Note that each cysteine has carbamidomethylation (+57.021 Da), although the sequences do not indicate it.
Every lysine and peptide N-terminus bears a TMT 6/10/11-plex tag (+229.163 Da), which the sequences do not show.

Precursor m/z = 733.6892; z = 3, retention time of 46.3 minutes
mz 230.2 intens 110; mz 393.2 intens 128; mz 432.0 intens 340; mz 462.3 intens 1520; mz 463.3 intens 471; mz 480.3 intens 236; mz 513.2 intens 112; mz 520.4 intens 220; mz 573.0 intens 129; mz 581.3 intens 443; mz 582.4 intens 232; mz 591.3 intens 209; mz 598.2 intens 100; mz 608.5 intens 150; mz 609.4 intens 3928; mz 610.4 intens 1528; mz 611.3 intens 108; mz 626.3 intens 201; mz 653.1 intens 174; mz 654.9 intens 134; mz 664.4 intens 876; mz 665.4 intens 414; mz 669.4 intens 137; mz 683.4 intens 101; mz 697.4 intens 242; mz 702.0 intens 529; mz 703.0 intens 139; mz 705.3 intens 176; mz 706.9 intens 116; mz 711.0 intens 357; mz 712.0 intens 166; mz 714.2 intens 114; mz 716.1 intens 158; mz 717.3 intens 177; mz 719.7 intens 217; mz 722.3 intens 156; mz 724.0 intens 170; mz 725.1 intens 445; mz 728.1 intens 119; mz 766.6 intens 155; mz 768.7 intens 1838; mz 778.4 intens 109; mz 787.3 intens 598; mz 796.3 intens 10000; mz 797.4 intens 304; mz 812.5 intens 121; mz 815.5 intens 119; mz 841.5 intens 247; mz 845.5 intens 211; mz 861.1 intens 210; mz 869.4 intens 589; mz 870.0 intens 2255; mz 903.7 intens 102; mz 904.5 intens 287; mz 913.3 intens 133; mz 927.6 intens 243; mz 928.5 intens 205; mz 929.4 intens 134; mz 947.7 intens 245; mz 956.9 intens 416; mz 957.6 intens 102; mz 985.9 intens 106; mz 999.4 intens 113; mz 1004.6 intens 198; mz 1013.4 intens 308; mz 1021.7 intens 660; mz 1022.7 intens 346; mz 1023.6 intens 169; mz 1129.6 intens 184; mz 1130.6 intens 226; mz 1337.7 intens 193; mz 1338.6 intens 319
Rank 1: YSEPRPWSSTDSDSSLR (99%)
Formula: C91[13C]4H144N25[15N]O34
Error: +0.7 ppm
Share of listed intensity explained: 63%
Organism: Homo sapiens
Precursor neutral mass: 2198.046 Da
Order not shown by the fragments: Y1-S2, P4-T10, S12-D13, S14-R17
Peaks accounted for: y4 462.3, y6 +SD 664.4, y14++ 796.3, b2 +YS 480.3, b3 +E 609.4, b10++ 711.0, b11++ +D 768.7, b13++ +SD 869.4, b3-H2O 591.3, b5-NH3 845.5, b10-H2O++ 702.0, a3 581.3, y4 iso1 463.3, b3 iso1 610.4, y6 iso1 665.4

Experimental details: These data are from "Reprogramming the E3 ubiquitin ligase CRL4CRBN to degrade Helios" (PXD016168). Organism of origin: Homo sapiens. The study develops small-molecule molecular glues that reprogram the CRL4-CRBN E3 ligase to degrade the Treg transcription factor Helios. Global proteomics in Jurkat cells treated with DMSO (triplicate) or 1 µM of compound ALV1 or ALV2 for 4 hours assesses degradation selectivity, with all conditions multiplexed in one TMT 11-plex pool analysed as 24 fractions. Experimental condition: run type: fraction series; strain: Jurkat; material: cells; health: T-cell acute lymphoblastic leukemia cell line; time: 4 hours; tmt channels: vehicle (DMSO) x3, ALV1 1 µM, ALV2 1 µM; fraction: 17. Enzyme: trypsin. Peptides were fragmented with CID and the spectra were recorded on Orbitrap Fusion Lumos. The fragment scans are low resolution (about ±0.5 m/z).